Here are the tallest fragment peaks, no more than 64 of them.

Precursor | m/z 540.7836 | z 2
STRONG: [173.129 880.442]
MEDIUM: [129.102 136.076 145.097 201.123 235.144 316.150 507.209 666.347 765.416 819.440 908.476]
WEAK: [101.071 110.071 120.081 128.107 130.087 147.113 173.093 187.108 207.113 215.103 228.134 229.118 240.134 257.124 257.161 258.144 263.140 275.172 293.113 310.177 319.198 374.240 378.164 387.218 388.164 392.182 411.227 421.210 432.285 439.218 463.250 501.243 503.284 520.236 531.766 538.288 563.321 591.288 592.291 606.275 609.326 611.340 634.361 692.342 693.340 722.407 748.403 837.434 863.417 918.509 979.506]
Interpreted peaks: 129.102 [y1-18]; 130.087 [y1-17]; 136.076 [imm(Y)]; 145.097 [a2]; 147.113 [y1]; 173.093 [b2]; 310.177 [y2]; 392.182 [internal-VEY]; 421.210 [y3-18]; 439.218 [y3]; 538.288 [y4]; 592.291 [y5-17]; 609.326 [y5]; 722.407 [y6]; 837.434 [y7]; 908.476 [y8]; 979.506 [y9]
Putative peptide: TAADLAVEYK
Probability: 0.99
Could also be: nothing close
Chemical formula: C48H77N11O17; Precursor mass error: +2.5 ppm; Matched intensity: 22%; Bond coverage: 9 of 9; From protein: von Willebrand factor type A (Celly_1142, F0RFM2); Protein positions: 210-219; Stretches of unproven order: none
Likely interfering peptide: SIDVYEVQK/2 at m/z 540.78, with 201.123 [b2]; 275.172 [y2]; 316.150 [b3]; 374.240 [y3]; 503.284 [y4]; 666.347 [y5]; 765.416 [y6]; 880.442 [y7]

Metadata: Species in the dataset: Cellulophaga lytica and Pseudosulfitobacter pseudonitzschiae. Sample details: material: cells from agar colonies; medium: RMAR agar (1.2% agar). The sample was digested using trypsin. Instrument = Orbitrap Exploris 480; fragmentation = HCD.